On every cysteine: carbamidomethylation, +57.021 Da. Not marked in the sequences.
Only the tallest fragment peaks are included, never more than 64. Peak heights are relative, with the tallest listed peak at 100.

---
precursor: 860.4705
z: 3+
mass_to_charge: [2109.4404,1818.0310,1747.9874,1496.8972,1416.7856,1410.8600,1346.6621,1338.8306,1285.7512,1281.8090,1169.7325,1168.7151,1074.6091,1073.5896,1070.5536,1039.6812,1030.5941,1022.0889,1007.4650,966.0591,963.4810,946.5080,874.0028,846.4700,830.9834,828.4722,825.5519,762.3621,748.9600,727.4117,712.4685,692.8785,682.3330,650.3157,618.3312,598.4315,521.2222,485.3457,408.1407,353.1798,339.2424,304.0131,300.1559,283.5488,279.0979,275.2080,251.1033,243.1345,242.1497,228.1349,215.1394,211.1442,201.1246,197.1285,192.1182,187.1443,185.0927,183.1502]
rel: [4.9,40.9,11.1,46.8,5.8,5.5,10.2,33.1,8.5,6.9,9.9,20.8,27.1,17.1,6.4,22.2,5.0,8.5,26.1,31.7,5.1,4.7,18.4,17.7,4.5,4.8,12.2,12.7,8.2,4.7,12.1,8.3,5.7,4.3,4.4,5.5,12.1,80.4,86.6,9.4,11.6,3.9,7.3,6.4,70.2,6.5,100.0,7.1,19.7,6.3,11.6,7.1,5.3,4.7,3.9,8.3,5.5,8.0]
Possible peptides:
1. DYELQLASYSAGLETLLNIPIKK | very strong
Error: +0.1 ppm
Bonds covered: 16 of 22
Source protein: Desmoplakin-A (dspa, A0A8M2BID5)
Protein positions: 998-1020
Species: Danio rerio
Precursor neutral mass: 2578.390 Da
What each peak is: y2 = 275.2080, y4 = 485.3457, y5 = 598.4315, y6 = 712.4685, y7 = 825.5519, y9 = 1039.6812, y10 = 1168.7151, y11 = 1281.8090, y12 = 1338.8306, y14 = 1496.8972, y14²⁺ = 748.9600, y16²⁺ = 874.0028, y17 = 1818.0310, y18²⁺ = 966.0591, b2 = 279.0979, b3 = 408.1407, b4 = 521.2222, b6 = 762.3621, a2 = 251.1033, internal-IP-CO = 183.1502, internal-TL-CO = 187.1443, internal-TL-H2O = 197.1285, internal-IP = 211.1442, internal-TL = 215.1394, internal-LN = 228.1349, internal-LQ = 242.1497, internal-EL = 243.1345, internal-GLE = 300.1559

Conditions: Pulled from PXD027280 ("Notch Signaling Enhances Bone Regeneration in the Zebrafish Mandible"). Taxonomy: Danio rerio. The sample: material: regenerating mandible tissue. Protease used: trypsin. Acquired on Q Exactive HF. Fragment peaks have been charge-reduced to 1+ wherever their charge could be determined.